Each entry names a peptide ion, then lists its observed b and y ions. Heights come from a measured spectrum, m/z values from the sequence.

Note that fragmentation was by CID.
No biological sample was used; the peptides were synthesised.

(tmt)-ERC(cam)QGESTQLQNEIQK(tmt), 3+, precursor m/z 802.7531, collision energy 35
338.176 Th, 1 b3++ / 359.213 Th, 5 b1 / 376.276 Th, 23 y1 / 402.205 Th, 2 b4++ / 430.716 Th, 4 b5++ / 495.237 Th, 21 b6++ /
504.334 Th, 44 y2 / 515.314 Th, 3 b2 / 538.753 Th, 4 b7++ / 589.277 Th, 9 b8++ / 615.356 Th, 1 y8++ / 617.418 Th, 46 y3 /
653.306 Th, 63 b9++ / 675.345 Th, 1 b3 / 709.396 Th, 2 y10++ / 709.848 Th, 38 b10++ / 746.461 Th, 23 y4 / 773.917 Th, 73 y11++ /
830.899 Th, 47 b12++ / 860.425 Th, 48 b5 / 895.420 Th, 100 b13++ / 946.473 Th, 1 y14++ / 951.962 Th, 40 b14++ / 988.562 Th, 16 y6 /
989.467 Th, 17 b6 / 1015.992 Th, 28 b15++ / 1024.523 Th, 10 y15++ / 1076.499 Th, 3 b7 / 1101.646 Th, 12 y7 / 1177.547 Th, 3 b8 /
1229.705 Th, 2 y8 / 1305.605 Th, 7 b9 / 1417.785 Th, 4 y10 / 1418.690 Th, 9 b10 / 1546.748 Th, 3 b11

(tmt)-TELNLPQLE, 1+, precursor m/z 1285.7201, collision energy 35
460.260 Th, 9 b2 / 486.256 Th, 2 y4 / 573.345 Th, 10 b3 / 687.387 Th, 59 b4 / 800.472 Th, 100 b5 / 897.524 Th, 3 b6 /
1025.583 Th, 20 b7 / 1138.667 Th, 41 b8

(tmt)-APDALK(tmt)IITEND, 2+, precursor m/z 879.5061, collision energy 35
301.207 Th, 27 b1 / 377.130 Th, 3 y3 / 398.260 Th, 2 b2 / 478.178 Th, 3 y4 / 513.287 Th, 74 b3 / 527.837 Th, 42 b6++ /
584.324 Th, 67 b4 / 587.848 Th, 2 y8++ / 591.262 Th, 2 y5 / 640.921 Th, 82 b8++ / 691.445 Th, 38 b9++ / 697.408 Th, 12 b5 /
704.346 Th, 2 y6 / 729.406 Th, 9 y11++ / 755.966 Th, 83 b10++ / 812.987 Th, 100 b11++ / 1054.666 Th, 11 b6 / 1061.604 Th, 14 y7 /
1167.750 Th, 8 b7 / 1174.688 Th, 7 y8 / 1245.725 Th, 62 y9 / 1280.834 Th, 10 b8 / 1360.752 Th, 2 y10 / 1381.882 Th, 1 b9 /
1457.805 Th, 52 y11 / 1510.925 Th, 1 b10

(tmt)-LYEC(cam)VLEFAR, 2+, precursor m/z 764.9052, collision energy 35
246.156 Th, 2 y2 / 343.254 Th, 37 b1 / 393.224 Th, 39 y3 / 447.729 Th, 4 y7++ / 506.318 Th, 25 b2 / 522.267 Th, 9 y4 /
635.360 Th, 53 b3 / 734.420 Th, 11 y6 / 795.391 Th, 27 b4 / 894.459 Th, 100 b5 / 1007.543 Th, 39 b6 / 1023.493 Th, 33 y8 /
1136.586 Th, 79 b7 / 1186.556 Th, 82 y9 / 1283.654 Th, 16 b8 / 1354.691 Th, 24 b9

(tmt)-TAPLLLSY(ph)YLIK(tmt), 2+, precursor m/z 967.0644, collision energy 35
331.218 Th, 22 b1 / 376.276 Th, 82 y1 / 402.255 Th, 46 b2 / 489.360 Th, 35 y2 / 499.308 Th, 10 b3 / 602.444 Th, 9 y3 /
612.392 Th, 25 b4 / 717.914 Th, 13 y9++ / 725.476 Th, 54 b5 / 765.507 Th, 20 y4 / 766.441 Th, 19 y10++ / 801.959 Th, 17 y11++ /
838.560 Th, 100 b6 / 925.592 Th, 23 b7 / 1008.537 Th, 10 y5 / 1095.569 Th, 43 y6 / 1168.622 Th, 1 b8 / 1208.653 Th, 67 y7 /
1321.737 Th, 30 y8 / 1331.685 Th, 11 b9 / 1434.821 Th, 1 y9 / 1444.769 Th, 15 b10 / 1531.874 Th, 62 y10 / 1557.853 Th, 62 b11 /
1602.911 Th, 14 y11

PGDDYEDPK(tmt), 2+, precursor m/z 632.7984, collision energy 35
270.108 Th, 6 b3 / 376.276 Th, 7 y1 / 385.135 Th, 16 b4 / 473.328 Th, 100 y2 / 548.199 Th, 8 b5 / 584.272 Th, 2 y8++ /
588.355 Th, 16 y3 / 677.241 Th, 10 b6 / 717.398 Th, 13 y4 / 792.268 Th, 54 b7 / 880.461 Th, 12 y5 / 995.488 Th, 2 y6 /
1110.515 Th, 3 y7 / 1167.537 Th, 1 y8

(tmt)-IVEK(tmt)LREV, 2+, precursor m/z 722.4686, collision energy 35
343.254 Th, 20 b1 / 403.230 Th, 4 y3 / 437.290 Th, 10 y5++ / 442.323 Th, 11 b2 / 464.815 Th, 6 b4++ / 501.811 Th, 2 y6++ /
516.314 Th, 7 y4 / 521.357 Th, 4 b5++ / 551.345 Th, 7 y7++ / 571.365 Th, 22 b3 / 599.408 Th, 34 b6++ / 663.929 Th, 100 b7++ /
873.572 Th, 29 y5 / 928.623 Th, 6 b4 / 1002.615 Th, 18 y6 / 1041.707 Th, 9 b5 / 1101.683 Th, 39 y7 / 1197.808 Th, 2 b6

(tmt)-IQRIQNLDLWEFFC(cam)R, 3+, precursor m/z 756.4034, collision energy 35
314.211 Th, 3 b3++ / 315.147 Th, 2 y4++ / 335.150 Th, 2 y2 / 343.254 Th, 6 b1 / 370.753 Th, 1 b4++ / 434.782 Th, 3 b5++ /
471.313 Th, 4 b2 / 472.708 Th, 1 y6++ / 482.218 Th, 5 y3 / 491.803 Th, 10 b6++ / 548.345 Th, 5 b7++ / 586.763 Th, 2 y8++ /
605.859 Th, 100 b8++ / 627.414 Th, 2 b3 / 629.286 Th, 27 y4 / 643.305 Th, 7 y9++ / 662.401 Th, 23 b9++ / 700.327 Th, 9 y10++ /
740.498 Th, 6 b4 / 819.962 Th, 50 b11++ / 820.898 Th, 4 y12++ / 868.557 Th, 3 b5 / 893.496 Th, 24 b12++ / 898.949 Th, 1 y13++ /
944.408 Th, 17 y6 / 962.978 Th, 8 y14++ / 967.030 Th, 9 b13++ / 982.600 Th, 3 b6 / 1047.046 Th, 6 b14++ / 1057.492 Th, 53 y7 /
1095.684 Th, 1 b7 / 1172.519 Th, 8 y8 / 1210.711 Th, 3 b8 / 1285.603 Th, 3 y9 / 1323.795 Th, 4 b9 / 1399.646 Th, 2 y10 /
1640.789 Th, 1 y12